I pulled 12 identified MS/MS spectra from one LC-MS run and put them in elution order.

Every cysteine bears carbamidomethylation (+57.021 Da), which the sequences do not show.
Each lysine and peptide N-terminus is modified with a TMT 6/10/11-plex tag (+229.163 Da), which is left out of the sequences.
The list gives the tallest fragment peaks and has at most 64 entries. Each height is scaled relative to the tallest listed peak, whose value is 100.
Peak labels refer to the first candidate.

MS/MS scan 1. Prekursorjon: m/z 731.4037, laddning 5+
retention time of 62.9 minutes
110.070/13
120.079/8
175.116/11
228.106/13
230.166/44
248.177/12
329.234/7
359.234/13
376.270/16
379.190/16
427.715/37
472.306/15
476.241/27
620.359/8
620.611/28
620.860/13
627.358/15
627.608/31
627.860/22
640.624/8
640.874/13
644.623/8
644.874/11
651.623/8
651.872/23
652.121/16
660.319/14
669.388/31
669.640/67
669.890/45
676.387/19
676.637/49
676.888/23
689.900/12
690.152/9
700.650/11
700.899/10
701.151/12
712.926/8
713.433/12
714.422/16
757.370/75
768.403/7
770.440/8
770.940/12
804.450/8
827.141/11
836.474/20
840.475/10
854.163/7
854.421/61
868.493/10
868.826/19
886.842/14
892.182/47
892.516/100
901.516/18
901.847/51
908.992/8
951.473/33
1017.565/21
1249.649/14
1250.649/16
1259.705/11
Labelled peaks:
  175.116 y1
  359.234 y3
  660.319 y6
  757.370 y7
  379.190 y7^2
  854.421 y8
  427.715 y8^2
  951.473 y9
  476.241 y9^2
  329.234 b1
  714.422 b6
  868.493 b22^3
  901.516 b23^3
  1017.565 b27^3
  230.166 cleaved tag
  868.826 b22^3 iso1
  901.847 b23^3 iso1
Proposed sequence: VATAAAGLAVEREGRLGEKPAPVPPPGEDALR - 90%
Precursor error: -17.6 ppm
Backbone bonds with an ion: 10 of 31
Precursor neutral mass: 3651.982 Da
Order not fixed by the main ion series: A2-A6, G7-P22, E28-D29, A30-L31

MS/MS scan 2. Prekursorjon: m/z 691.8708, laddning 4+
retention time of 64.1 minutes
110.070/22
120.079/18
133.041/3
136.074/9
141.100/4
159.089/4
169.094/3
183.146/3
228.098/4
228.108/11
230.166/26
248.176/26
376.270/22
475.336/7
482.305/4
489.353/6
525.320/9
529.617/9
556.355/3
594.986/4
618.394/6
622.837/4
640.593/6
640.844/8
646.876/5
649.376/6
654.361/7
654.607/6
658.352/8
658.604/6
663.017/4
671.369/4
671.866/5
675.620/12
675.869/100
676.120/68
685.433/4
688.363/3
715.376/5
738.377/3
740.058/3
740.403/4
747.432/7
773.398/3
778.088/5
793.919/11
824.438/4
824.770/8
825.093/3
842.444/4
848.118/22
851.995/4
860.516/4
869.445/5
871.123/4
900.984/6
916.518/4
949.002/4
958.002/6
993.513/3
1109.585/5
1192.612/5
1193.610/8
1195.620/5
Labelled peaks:
  376.270 y1
  489.353 y2
  618.394 y3
  747.432 y4
  860.516 y5
  482.305 y8^3
  525.320 y9^3
  851.995 y10^2
  916.518 y11^2
  654.361 y12^3
  1109.585 y14^2
  740.058 y14^3
  740.403 b5-64
  869.445 b6-64
  675.869 p-64^4
  230.166 cleaved tag
  676.120 p-64^4 iso1
Proposed sequence: GM[Oxidation]LQEEEEEAKRIEELK - 90%
Precursor error: -14.2 ppm
Backbone bonds with an ion: 11 of 16
Precursor neutral mass: 2763.454 Da
Order not fixed by the main ion series: G1-L3, Q4-E5, A10-R12

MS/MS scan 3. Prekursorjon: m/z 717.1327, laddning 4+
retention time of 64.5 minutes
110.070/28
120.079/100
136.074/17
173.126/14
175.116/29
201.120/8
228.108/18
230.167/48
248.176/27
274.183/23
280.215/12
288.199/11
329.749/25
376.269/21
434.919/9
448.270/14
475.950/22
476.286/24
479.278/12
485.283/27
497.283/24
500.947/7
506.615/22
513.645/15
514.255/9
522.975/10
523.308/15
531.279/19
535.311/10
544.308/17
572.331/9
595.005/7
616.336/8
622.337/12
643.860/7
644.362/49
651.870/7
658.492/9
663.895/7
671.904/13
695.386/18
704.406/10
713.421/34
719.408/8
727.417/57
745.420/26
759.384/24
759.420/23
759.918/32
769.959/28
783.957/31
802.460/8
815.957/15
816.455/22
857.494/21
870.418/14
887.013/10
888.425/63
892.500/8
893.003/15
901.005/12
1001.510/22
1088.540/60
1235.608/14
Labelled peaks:
  175.116 y1
  274.183 y2
  531.279 y4
  644.362 y5
  759.384 y6
  888.425 y7
  1001.510 y8
  1088.540 y9
  1235.608 y10
  651.870 b7^2
  434.919 b7^3
  695.386 b8^2
  759.420 b9^2
  506.615 b9^3
  815.957 b10^2
  544.308 b10^3
  622.337 b12^3
  514.255 y4-17
  870.418 y7-18
  658.492 a2
  120.079 F immonium
  230.167 cleaved tag
  759.918 b9^2 iso1
  816.455 b10^2 iso1
Proposed sequence: KVM[Oxidation]RSPESQLFSIEDIQEVR - 99%
Precursor error: -15.9 ppm
Backbone bonds with an ion: 12 of 19
Precursor neutral mass: 2864.502 Da
Order not fixed by the main ion series: K1-E7, Q17-E18

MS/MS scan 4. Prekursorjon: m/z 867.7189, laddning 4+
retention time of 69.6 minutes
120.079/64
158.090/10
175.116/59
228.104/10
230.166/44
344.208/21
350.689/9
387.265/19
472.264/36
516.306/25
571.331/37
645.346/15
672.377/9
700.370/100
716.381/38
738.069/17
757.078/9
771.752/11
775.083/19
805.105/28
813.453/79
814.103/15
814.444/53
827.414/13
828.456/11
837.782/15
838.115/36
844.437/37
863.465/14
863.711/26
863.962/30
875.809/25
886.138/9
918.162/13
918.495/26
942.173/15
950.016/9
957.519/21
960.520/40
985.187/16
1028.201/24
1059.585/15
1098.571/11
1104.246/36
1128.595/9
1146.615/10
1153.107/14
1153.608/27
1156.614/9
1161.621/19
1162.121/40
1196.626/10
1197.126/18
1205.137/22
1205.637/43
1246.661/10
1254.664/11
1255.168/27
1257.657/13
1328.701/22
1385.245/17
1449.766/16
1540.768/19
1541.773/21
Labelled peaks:
  175.116 y1
  387.265 y3
  516.306 y4
  645.346 y5
  716.381 y6
  844.437 y7
  957.519 y8
  1156.614 y10
  1257.657 y11
  1540.768 y14
  1161.621 y19^2
  1205.137 y20^2
  1254.664 y21^2
  344.208 b1
  472.264 b2
  571.331 b3
  700.370 b4
  813.453 b5
  960.520 b6
  1059.585 b7
  1146.615 b8
  814.103 b18^3
  837.782 b19^3
  918.162 b21^3
  158.090 y1-17
  827.414 y7-17
  1153.107 y19-17^2
  1196.626 y20-17^2
  672.377 a4
  863.465 p-17^4
  120.079 F immonium
  230.166 cleaved tag
  838.115 b19^3 iso1
  863.711 p-17^4 iso1
  863.962 p-17^4 iso2
  918.495 b21^3 iso1
  1153.608 y19-17^2 iso1
  1162.121 y19^2 iso1
  1197.126 y20-17^2 iso1
  1205.637 y20^2 iso1
  1255.168 y21^2 iso1
  1541.773 y14 iso1
Proposed sequence: NQVELFVSPGNRKPGETQALQAEEVLR - 99%
Precursor error: -13.6 ppm
Backbone bonds with an ion: 19 of 26
Precursor neutral mass: 3466.846 Da
Order not fixed by the main ion series: P9-K13, P14-E16, V25-L26

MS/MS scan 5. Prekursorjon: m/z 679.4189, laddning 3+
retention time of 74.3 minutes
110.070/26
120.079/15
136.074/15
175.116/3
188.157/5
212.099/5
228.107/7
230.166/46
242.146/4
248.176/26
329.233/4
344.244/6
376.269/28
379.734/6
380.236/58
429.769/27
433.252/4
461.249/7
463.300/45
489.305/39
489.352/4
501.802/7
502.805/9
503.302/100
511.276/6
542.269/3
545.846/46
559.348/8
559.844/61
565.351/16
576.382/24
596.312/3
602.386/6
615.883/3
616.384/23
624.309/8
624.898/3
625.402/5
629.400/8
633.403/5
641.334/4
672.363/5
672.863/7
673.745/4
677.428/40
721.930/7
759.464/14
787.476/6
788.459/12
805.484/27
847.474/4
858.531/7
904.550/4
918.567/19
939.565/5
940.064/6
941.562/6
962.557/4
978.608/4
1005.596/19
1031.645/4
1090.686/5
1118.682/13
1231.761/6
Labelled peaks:
  376.269 y1
  463.300 y2
  576.382 y3
  677.428 y4
  805.484 y5
  918.567 y6
  1031.645 y7
  759.464 b3
  380.236 b3^2
  858.531 b4
  429.769 b4^2
  1005.596 b5
  503.302 b5^2
  1118.682 b6
  559.844 b6^2
  1231.761 b7
  616.384 b7^2
  787.476 b10^2
  788.459 y5-17
  721.930 b9-18^2
  1090.686 a6
  673.745 p-17^3
  242.146 internal-IQ
  120.079 F immonium
  230.166 cleaved tag
Proposed sequence: GKDVFIIQTISK - 99%
Precursor error: -14.8 ppm
Backbone bonds with an ion: 9 of 11
Precursor neutral mass: 2035.235 Da
Order not fixed by the main ion series: G1-D3

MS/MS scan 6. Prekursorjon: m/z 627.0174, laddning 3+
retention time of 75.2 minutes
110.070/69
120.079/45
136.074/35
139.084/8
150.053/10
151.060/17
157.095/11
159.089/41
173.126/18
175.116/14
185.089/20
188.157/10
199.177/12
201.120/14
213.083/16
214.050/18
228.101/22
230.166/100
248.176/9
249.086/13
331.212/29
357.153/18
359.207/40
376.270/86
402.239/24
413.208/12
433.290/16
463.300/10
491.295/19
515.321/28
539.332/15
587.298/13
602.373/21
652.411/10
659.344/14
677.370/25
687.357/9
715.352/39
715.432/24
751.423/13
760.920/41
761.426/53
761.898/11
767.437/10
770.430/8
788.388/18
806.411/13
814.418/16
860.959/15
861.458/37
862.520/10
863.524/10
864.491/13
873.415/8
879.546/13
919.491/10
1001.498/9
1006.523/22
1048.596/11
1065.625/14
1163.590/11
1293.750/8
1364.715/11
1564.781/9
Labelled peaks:
  376.270 y1
  879.546 y5
  1065.625 y6
  760.920 y10^2
  359.207 b1
  587.298 b3
  715.352 b4
  814.418 b5
  602.373 y3-17
  862.520 y5-17
  1048.596 y6-17
  331.212 a1
  687.357 a4
  357.153 internal-PMQ
  120.079 F immonium
  159.089 W immonium
  230.166 cleaved tag
  761.426 y10^2 iso1
  863.524 y5-17 iso1
Proposed sequence: EPMQVWFLSRK - 98%
Precursor error: -15.3 ppm
Backbone bonds with an ion: 6 of 10
Precursor neutral mass: 1878.030 Da
Order not fixed by the main ion series: P2-M3, F7-R10

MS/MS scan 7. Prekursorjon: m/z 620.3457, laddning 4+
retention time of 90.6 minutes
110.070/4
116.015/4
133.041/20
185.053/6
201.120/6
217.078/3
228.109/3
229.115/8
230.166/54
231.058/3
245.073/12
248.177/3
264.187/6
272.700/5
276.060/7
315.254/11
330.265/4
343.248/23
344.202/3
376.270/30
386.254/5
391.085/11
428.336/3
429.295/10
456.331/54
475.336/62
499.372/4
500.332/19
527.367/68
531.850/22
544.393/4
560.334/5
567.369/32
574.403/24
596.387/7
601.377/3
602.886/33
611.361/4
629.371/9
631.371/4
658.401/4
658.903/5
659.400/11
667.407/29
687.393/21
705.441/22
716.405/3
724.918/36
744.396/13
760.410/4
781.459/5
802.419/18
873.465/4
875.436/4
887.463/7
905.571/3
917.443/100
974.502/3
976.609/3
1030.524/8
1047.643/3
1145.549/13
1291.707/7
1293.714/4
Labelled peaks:
  376.270 y1
  475.336 y2
  574.403 y3
  705.441 y4
  531.850 y5^2
  567.369 y6^2
  602.886 y7^2
  667.407 y8^2
  724.918 y9^2
  781.459 y10^2
  343.248 b1
  456.331 b2
  527.367 b3
  687.393 b4
  802.419 b5
  917.443 b6
  1030.524 b7
  1145.549 b8
  887.463 b12^2
  658.401 y8-18^2
  716.405 y9-17^2
  315.254 a1
  428.336 a2
  499.372 a3
  659.400 a4
  201.120 internal-DL-28
  217.078 internal-DE-28
  229.115 internal-DL
  231.058 internal-DD
  245.073 internal-DE
  276.060 internal-CD
  391.085 internal-CDD
  429.295 internal-AK
  500.332 internal-AAK
  560.334 internal-AKM
  629.371 internal-EAAK
  631.371 internal-AAKM
  133.041 C(cam) immonium
  230.166 cleaved tag
  658.903 y8-18^2 iso1
Proposed sequence: ILACDDLDEAAKMVVK - 99%
Precursor error: -12.3 ppm
Backbone bonds with an ion: 15 of 15
Precursor neutral mass: 2477.354 Da
Order not fixed by the main ion series: none

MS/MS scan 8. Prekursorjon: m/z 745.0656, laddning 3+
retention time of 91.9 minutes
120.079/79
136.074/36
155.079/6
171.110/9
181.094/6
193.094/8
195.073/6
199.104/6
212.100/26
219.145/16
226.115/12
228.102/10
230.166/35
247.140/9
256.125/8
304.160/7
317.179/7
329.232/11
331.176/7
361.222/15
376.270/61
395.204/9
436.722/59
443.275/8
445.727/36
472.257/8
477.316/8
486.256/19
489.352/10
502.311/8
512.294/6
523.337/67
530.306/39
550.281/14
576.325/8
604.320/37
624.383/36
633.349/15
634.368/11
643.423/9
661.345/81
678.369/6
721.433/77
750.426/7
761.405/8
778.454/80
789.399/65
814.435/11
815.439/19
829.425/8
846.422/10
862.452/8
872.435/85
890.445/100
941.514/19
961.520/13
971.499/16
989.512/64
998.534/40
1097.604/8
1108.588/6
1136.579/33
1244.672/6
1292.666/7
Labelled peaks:
  376.270 y1
  523.337 y2
  624.383 y3
  721.433 y4
  361.222 y4^2
  778.454 y5
  941.514 y6
  998.534 y7
  1097.604 y8
  1244.672 y9
  329.232 b1
  443.275 b2
  530.306 b3
  661.345 b4
  789.399 b5
  890.445 b6
  989.512 b7
  1136.579 b8
  1292.666 b10
  512.294 b3-18
  872.435 b6-18
  971.499 b7-18
  502.311 a3
  633.349 a4
  761.405 a5
  862.452 a6
  961.520 a7
  1108.588 a8
  155.079 internal-GP
  171.110 internal-PT-28
  181.094 internal-PT-18
  199.104 internal-PT
  219.145 internal-VF-28
  247.140 internal-VF
  256.125 internal-GPT
  304.160 internal-FVG
  120.079 F immonium
  136.074 Y immonium
  230.166 cleaved tag
Proposed sequence: VNSMQTVFVGYGPTFK - 99%
Precursor error: -12.0 ppm
Backbone bonds with an ion: 15 of 15
Precursor neutral mass: 2232.175 Da
Order not fixed by the main ion series: none

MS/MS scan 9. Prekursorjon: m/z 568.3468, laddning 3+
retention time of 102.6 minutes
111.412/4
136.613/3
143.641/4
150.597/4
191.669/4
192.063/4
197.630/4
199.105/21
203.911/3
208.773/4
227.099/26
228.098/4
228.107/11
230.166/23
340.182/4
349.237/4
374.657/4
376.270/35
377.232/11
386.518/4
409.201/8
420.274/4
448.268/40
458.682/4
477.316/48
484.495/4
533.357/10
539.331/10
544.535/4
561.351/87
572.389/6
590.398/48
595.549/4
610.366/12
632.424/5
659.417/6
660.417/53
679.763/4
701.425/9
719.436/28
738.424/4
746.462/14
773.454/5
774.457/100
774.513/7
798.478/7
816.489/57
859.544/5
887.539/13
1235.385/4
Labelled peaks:
  376.270 y1
  477.316 y2
  590.398 y3
  719.436 y4
  816.489 y5
  377.232 b1
  448.268 b2
  561.351 b3
  660.417 b4
  774.457 b5
  887.539 b6
  572.389 y3-18
  701.425 y4-18
  798.478 y5-18
  349.237 a1
  420.274 a2
  533.357 a3
  632.424 a4
  746.462 a5
  859.544 a6
  199.105 internal-PE-28
  227.099 internal-PE
  340.182 internal-LPE
  230.166 cleaved tag
Proposed sequence: FALVNLPELTK - 99%
Precursor error: -14.6 ppm
Backbone bonds with an ion: 10 of 10
Precursor neutral mass: 1702.019 Da
Order not fixed by the main ion series: none

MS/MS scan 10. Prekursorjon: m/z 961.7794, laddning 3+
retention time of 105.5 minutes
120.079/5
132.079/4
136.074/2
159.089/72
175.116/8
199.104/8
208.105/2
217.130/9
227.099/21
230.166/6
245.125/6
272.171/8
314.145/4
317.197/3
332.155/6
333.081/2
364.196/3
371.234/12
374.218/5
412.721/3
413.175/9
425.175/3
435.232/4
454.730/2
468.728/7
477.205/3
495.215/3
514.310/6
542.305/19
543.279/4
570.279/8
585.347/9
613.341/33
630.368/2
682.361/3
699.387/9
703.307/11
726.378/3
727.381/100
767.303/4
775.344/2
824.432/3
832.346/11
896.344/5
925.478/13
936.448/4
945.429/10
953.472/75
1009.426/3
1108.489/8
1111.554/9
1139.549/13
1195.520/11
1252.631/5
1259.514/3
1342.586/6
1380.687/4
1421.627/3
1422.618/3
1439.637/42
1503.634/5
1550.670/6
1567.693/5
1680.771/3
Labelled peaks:
  175.116 y1
  435.232 y3
  767.303 y6
  896.344 y7
  1009.426 y8
  1259.514 y10
  1503.634 y12
  317.197 b1
  374.218 b2
  542.305 b4
  613.341 b5
  727.381 b6
  824.432 b7
  953.472 b8
  1139.549 b9
  1252.631 b10
  1380.687 b11
  371.234 y3-64
  543.279 y5-64
  703.307 y6-64
  832.346 y7-64
  945.429 y8-64
  1108.489 y9-64
  1195.520 y10-64
  1342.586 y11-64
  1439.637 y12-64
  1567.693 y13-64
  1680.771 y14-64
  936.448 b8-17
  514.310 a4
  585.347 a5
  699.387 a6
  925.478 a8
  1111.554 a9
  199.104 internal-PE-28
  217.130 internal-PF-28
  227.099 internal-PE
  245.125 internal-PF
  314.145 internal-PFS-18
  332.155 internal-PFS
  333.081 internal-CGD
  413.175 internal-PEW
  495.215 internal-PFSY
  120.079 F immonium
  136.074 Y immonium
  159.089 W immonium
  230.166 cleaved tag
Proposed sequence: SGPAANPEWIQPFSYLECGDLM[Oxidation]R - 99%
Precursor error: -14.1 ppm
Backbone bonds with an ion: 16 of 22
Precursor neutral mass: 2882.316 Da
Order not fixed by the main ion series: P3-A4, P12-F13, S14-Y15, C18-D20, L21-M22

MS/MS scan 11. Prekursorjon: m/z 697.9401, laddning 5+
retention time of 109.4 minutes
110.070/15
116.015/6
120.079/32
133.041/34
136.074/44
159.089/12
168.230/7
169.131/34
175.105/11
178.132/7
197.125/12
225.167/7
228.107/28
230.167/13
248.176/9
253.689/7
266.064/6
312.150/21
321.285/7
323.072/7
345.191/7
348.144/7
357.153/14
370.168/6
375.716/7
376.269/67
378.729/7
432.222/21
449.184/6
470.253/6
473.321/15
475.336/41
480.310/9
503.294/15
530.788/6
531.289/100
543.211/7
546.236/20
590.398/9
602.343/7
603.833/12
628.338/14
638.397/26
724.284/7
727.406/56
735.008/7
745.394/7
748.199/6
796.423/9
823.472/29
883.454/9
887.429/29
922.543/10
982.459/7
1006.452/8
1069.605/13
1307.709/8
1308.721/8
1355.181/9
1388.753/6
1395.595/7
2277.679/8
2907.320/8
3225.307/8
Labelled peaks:
  376.269 y1
  475.336 y2
  638.397 y3
  823.472 y5
  922.543 y6
  1069.605 y7
  603.833 y8^2
  1307.709 y9
  883.454 y13^2
  345.191 b1
  432.222 b2
  531.289 b3
  628.338 b4
  727.406 b5
  887.429 b6
  1388.753 y10-18
  503.294 a3
  169.131 internal-VP-28
  197.125 internal-VP
  312.150 internal-PVD
  357.153 internal-PVC
  110.070 H immonium
  120.079 F immonium
  133.041 C(cam) immonium
  136.074 Y immonium
  230.167 cleaved tag
  1308.721 y9 iso1
Proposed sequence: DSVPVCPVDASGCFTEEVTHFVGQYVK - 99%
Precursor error: -11.7 ppm
Backbone bonds with an ion: 15 of 26
Precursor neutral mass: 3484.664 Da
Order not fixed by the main ion series: P7-F14, T15-V18, G23-Q24

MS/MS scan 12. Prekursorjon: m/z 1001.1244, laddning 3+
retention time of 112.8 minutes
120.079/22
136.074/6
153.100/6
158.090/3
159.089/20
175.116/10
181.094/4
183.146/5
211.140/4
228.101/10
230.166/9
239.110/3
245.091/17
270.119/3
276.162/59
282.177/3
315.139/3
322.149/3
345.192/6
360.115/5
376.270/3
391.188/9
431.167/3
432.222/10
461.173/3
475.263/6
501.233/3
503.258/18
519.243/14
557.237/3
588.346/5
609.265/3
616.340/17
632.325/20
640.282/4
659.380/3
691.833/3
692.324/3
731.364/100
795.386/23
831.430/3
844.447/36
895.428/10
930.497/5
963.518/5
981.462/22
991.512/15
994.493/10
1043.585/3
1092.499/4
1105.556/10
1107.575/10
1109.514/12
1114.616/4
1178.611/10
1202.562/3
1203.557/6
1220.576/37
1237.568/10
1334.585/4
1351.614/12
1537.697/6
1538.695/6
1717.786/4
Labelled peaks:
  175.116 y1
  276.162 y2
  391.188 y3
  519.243 y4
  632.325 y5
  795.386 y6
  981.462 y7
  1109.514 y8
  1237.568 y9
  1351.614 y10
  1537.697 y11
  345.192 b1
  432.222 b2
  503.258 b3
  616.340 b4
  731.364 b5
  844.447 b6
  991.512 b7
  1105.556 b8
  1220.576 b9
  158.090 y1-17
  501.233 y4-18
  1092.499 y8-17
  1334.585 y10-17
  1717.786 y13-64
  1202.562 b9-18
  1203.557 b9-17
  475.263 a3
  588.346 a4
  963.518 a7
  245.091 internal-PM[Oxidation]
  315.139 internal-QW
  360.115 internal-DPM[Oxidation]
  431.167 internal-PM[Oxidation]W
  557.237 internal-WNQQ
  120.079 F immonium
  136.074 Y immonium
  159.089 W immonium
  230.166 cleaved tag
  1538.695 y11 iso1
Proposed sequence: DSALDLFNDPM[Oxidation]WNQQWYLQDTR - 99%
Precursor error: -13.4 ppm
Backbone bonds with an ion: 20 of 21
Precursor neutral mass: 3000.351 Da
Order not fixed by the main ion series: P10-M11

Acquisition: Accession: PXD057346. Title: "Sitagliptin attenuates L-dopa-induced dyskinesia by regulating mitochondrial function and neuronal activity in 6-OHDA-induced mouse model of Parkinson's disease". Sample source (organism): Mus musculus. Conditions of this sample: run type: fraction series; material: striatum; mixed conditions: vehicle + L-dopa and sitagliptin + L-dopa; fraction: fraction 03. The proteins had been digested by trypsin. Run on Orbitrap Exploris 240, fragmented with HCD.